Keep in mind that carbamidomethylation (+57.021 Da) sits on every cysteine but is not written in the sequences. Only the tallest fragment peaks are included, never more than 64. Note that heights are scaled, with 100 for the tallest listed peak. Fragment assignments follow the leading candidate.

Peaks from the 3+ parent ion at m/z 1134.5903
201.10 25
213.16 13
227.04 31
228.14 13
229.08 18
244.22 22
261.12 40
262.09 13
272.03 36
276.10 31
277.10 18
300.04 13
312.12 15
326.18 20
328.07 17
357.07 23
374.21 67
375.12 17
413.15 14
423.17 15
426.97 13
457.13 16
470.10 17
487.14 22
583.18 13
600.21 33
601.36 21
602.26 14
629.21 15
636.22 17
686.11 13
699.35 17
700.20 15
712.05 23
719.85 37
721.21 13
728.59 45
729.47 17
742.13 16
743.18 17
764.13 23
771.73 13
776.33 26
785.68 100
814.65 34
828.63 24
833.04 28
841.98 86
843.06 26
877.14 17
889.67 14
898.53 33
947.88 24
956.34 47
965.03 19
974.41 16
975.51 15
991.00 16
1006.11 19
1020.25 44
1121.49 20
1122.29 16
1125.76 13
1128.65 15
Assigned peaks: 261.12 (y2+ +NK), 374.21 (y3+ +L), 487.14 (y4+ +I), 600.21 (y5+ +L), 699.35 (y6+ +V), 814.65 (y7+ +D), 974.41 (y8+ +C), 1121.49 (y9+ +F), 201.10 (b2+ +EA), 743.18 (b7+), 785.68 (b14++), 841.98 (b15++ +L), 898.53 (b16++ +I), 956.34 (b17++ +D), 1020.25 (b18++ +Q), 833.04 (b15-H2O++), 889.67 (b16-H2O++), 244.22 (y4++ or y2-NH3+), 1128.65 (parent-H2O+++), 375.12 (y3+ isotope), 1122.29 (y9+ isotope)
Interpretation: EALGEKDEREIADLLIDQIEFCDVLILNK (0.99)
PTMs: only the fixed ones; Formula: C149H245N37O51S; Share of listed intensity explained: 46%; Cleavages seen: 15 of 28; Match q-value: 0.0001; Protein: Zinc chaperone YciC (yciC, P94400); Location: 156-184

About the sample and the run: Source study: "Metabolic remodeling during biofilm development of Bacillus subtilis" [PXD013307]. Sample species: Bacillus subtilis subsp. subtilis NCIB 3610 = ATCC 6051 = DSM 10. Sample details: strain: NCIB 3610; material: pellicle biofilm cells; time: 28 h. Digestion protease: trypsin. Frag. method: HCD. Fragment masses are of low resolution, good to about 0.5 m/z.